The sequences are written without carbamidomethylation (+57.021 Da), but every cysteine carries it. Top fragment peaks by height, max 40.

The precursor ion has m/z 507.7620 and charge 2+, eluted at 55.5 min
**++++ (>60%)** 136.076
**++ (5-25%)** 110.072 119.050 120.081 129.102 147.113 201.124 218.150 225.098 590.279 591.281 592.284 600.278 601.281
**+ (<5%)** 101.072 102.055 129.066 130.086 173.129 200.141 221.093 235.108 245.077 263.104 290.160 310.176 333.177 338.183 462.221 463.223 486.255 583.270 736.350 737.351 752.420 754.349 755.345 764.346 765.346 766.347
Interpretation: FDSIIEYK
Assignment confidence: probable
Alternatives: none
PTMs: none; Formula: C48H71N9O15; Bond coverage: 4 of 7; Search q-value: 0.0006; Protein: Type I-B CRISPR-associated protein Cas8b1/Cst1 (CD630_24540, Q182E0); Protein's organism: Clostridioides difficile
Fragment annotation:
- y1, 147.11
- y2, 310.18
- y6, 752.42
- b2, 263.10
- b4, 463.22
- y1-H2O, 129.10
- y1-NH3, 130.09
- a2, 235.11
- SI-CO internal, 173.13
- SI internal, 201.12
- immonium E, 102.06
- immonium F, 120.08
- immonium Y, 136.08

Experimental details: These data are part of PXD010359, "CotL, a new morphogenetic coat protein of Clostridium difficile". The material is from Clostridioides difficile 630. Digestion: trypsin. Acquisition: HCD on Q Exactive HF.